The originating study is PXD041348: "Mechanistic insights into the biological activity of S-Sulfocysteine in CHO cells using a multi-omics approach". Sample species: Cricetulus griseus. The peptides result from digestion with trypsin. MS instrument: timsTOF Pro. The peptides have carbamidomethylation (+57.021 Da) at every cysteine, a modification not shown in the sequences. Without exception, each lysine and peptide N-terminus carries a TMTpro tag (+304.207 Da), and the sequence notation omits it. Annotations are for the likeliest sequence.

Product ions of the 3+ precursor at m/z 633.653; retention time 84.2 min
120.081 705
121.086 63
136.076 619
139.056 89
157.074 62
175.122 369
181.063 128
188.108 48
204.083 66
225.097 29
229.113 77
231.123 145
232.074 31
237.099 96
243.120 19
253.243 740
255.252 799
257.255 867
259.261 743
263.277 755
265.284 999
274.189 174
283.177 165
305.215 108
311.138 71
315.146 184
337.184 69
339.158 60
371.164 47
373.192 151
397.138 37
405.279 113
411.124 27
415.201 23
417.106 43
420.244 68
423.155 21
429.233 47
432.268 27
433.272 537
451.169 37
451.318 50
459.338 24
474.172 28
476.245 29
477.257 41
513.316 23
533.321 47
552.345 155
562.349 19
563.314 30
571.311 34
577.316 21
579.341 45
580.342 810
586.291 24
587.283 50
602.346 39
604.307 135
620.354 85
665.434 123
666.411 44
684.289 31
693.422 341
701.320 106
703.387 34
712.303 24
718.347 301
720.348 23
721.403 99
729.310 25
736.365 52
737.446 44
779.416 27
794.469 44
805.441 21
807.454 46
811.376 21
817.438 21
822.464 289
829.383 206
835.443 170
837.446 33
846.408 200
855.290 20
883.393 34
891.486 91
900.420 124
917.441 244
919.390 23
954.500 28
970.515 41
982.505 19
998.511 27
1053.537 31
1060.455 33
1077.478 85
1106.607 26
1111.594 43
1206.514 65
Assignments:
175.122  y(1)+ +R
274.189  y(2)+ +V
476.245  y(4)+ +SD
604.307  y(5)+ +Q
718.347  y(6)+ +N
846.408  y(7)+ +Q
917.441  y(8)+ +A
1077.478  y(9)+ +C
1206.514  y(10)+ +E
433.272  b(1)+ +Q
580.342  b(2)+ +F
693.422  b(3)+ +L
822.464  b(4)+ +E
982.505  b(5)+ +C
1053.537  b(6)+ +A
586.291  y(5)-H2O+
587.283  y(5)-NH3+
701.320  y(6)-NH3+
829.383  y(7)-NH3+
415.201  y(7)-NH3++
900.420  y(8)-NH3+
1060.455  y(9)-NH3+
563.314  b(2)-NH3+
805.441  b(4)-NH3+
405.279  a(1)+
552.345  a(2)+
665.434  a(3)+
794.469  a(4)+
954.500  a(5)+
120.081  immonium F
305.215  whole tag
121.086  immonium F isotope
Top candidate: QFLECAQNQSDVR (prob. 99%)
Formula: C73[13C]7H128N22[15N]2O27S
Theoretical neutral mass: 1897.9277 Da
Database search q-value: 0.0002
Order not shown by the fragments: S10-D11
Looks chimeric with: DISTNYYASQK, 3+, precursor 633.34. Ions: y(1)+ 451.318, b(3)+ 620.354, y(3)+ 666.411, b(4)+ 721.403, y(4)+ 737.446, b(5)+ 835.443, b(6)+ 998.511